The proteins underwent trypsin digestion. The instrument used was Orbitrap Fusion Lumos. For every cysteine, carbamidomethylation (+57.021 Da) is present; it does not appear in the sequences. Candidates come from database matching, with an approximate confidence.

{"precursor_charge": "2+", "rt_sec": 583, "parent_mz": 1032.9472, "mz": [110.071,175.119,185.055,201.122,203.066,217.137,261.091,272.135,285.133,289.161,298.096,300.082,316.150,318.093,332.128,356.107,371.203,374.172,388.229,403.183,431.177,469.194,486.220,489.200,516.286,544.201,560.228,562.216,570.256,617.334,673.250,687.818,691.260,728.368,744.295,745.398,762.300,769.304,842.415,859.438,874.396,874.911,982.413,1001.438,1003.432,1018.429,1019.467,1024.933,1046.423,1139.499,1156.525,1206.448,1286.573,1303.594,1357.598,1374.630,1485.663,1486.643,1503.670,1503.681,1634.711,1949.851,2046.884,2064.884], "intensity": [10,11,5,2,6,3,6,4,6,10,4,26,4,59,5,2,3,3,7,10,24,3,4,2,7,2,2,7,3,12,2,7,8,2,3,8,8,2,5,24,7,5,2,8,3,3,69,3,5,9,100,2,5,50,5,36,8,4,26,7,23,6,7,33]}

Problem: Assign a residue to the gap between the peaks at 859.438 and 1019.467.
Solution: Gap 160.029: cysteine (C) with carbamidomethylation, residue mass 160.031.

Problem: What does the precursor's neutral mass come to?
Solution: 2063.880 Da, obtained as 2 × (m/z − 1.00728).

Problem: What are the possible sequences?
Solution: DSDLMEAFHCNQTQVNR
How sure: high, 99%

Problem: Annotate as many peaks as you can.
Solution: 110.07: immonium H | 175.12: y1 | 185.06: b2-H2O | 203.07: b2 | 261.09: ME internal | 272.14: y2-NH3 | 285.13: FH internal | 289.16: y2 | 298.10: HC internal | 300.08: b3-H2O | 316.15: SDL internal | 318.09: b3 | 332.13: MEA internal | 371.20: y3-NH3 | 374.17: LME internal | 388.23: y3 | 403.18: a4 | 431.18: b4 | 489.20: DLME internal | 516.29: y4 | 544.20: b5-H2O | 562.22: b5 | 570.26: y9-NH3^2 | 617.33: y5 | 673.25: b6-H2O | 687.82: y11^2 | 691.26: b6 | 728.37: y6-NH3 | 745.40: y6 | 762.30: b7 | 842.42: y7-NH3 | 859.44: y7 | 874.40: y14^2 | 1018.43: a9 | 1019.47: y8 | 1046.42: b9 | 1139.50: y9-NH3 | 1156.53: y9 | 1206.45: b10 | 1286.57: y10-NH3 | 1303.59: y10 | 1357.60: y11-NH3 | 1374.63: y11 | 1485.66: y12-H2O | 1486.64: y12-NH3 | 1503.68: y12 | 1634.71: y13 | 1949.85: y16 | 2064.88: parent

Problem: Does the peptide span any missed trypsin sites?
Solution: None present.

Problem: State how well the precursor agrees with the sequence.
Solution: The calculated value is m/z 1032.9467, and the resulting error is +0.4 ppm.

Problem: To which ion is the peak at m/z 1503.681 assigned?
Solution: That's y12 at m/z 1503.681, in other words the last 12 residues (EAFHCNQTQVNR), charge 1+.